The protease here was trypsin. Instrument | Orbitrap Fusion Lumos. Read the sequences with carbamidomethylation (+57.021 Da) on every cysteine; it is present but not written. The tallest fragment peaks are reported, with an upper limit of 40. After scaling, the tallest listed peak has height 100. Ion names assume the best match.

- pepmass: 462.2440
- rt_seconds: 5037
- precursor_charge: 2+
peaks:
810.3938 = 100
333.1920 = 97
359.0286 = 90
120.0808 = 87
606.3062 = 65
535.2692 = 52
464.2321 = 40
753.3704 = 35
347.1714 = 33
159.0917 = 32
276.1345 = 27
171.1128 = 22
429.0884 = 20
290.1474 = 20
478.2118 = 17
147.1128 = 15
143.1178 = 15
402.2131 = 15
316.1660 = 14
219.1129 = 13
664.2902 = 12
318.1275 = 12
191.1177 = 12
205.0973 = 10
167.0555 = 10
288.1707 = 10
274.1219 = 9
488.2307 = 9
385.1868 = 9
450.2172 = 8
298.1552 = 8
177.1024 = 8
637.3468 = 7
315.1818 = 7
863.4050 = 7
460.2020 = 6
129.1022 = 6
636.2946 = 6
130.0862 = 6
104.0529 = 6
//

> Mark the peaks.
147.1128 [y1 +K], 333.1920 [y2 +W], 464.2321 [y3 +M], 535.2692 [y4 +A], 606.3062 [y5 +A], 753.3704 [y6 +F], 810.3938 [y7 +G], 171.1128 [b2 +LG], 129.1022 [y1-H2O], 130.0862 [y1-NH3], 315.1818 [y2-H2O], 316.1660 [y2-NH3], 143.1178 [a2], 177.1024 [internal GF-CO], 191.1177 [internal FA-CO], 205.0973 [internal GF], 219.1129 [internal FA], 274.1219 [internal AAM], 276.1345 [internal GFA], 290.1474 [internal FAA], 318.1275 [internal MW], 347.1714 [internal GFAA], 460.2020 [internal AAMW], 104.0529 [imm. M], 120.0808 [imm. F], 159.0917 [imm. W]

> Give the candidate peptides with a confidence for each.
LGFAAMWK - 99%

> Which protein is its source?
Phosphate carrier protein, mitochondrial (g.14642, A0A1B6FKJ6, Cuerna arida), residues 298 to 305.

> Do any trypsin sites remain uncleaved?
There are none.